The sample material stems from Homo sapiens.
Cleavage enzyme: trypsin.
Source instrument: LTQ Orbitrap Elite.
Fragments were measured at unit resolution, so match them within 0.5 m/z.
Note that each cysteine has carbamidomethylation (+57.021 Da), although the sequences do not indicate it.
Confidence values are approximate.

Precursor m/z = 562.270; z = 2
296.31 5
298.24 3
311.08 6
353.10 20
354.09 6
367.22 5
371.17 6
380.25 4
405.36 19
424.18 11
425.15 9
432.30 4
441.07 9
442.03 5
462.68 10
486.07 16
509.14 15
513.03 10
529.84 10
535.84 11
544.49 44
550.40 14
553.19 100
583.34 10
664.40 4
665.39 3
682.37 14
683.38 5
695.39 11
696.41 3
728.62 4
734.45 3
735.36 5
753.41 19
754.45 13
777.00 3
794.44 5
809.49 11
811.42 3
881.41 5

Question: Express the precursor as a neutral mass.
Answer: 1122.525 Da, which is the difference m/z − 1.00728 multiplied by 2.

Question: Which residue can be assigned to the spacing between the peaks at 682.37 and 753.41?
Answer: The observed gap, 71.04, agrees with the residue mass of alanine (A), 71.04.

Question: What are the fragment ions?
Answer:
- 296.31: y2
- 682.37: y5
- 753.41: y6
- 881.41: y7
- 371.17: b3
- 664.40: y5-H2O
- 735.36: y6-H2O
- 353.10: b3-H2O
- 424.18: b4-H2O
- 811.42: b7-NH3
- 683.38: y5 isotope

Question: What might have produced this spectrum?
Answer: ELQAEQEDR[+6.0201]
Certainty: very high, 99%

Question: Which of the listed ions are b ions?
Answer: b3.

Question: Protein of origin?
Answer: Vigilin (HDLBP, Q00341), residues 1040 to 1048.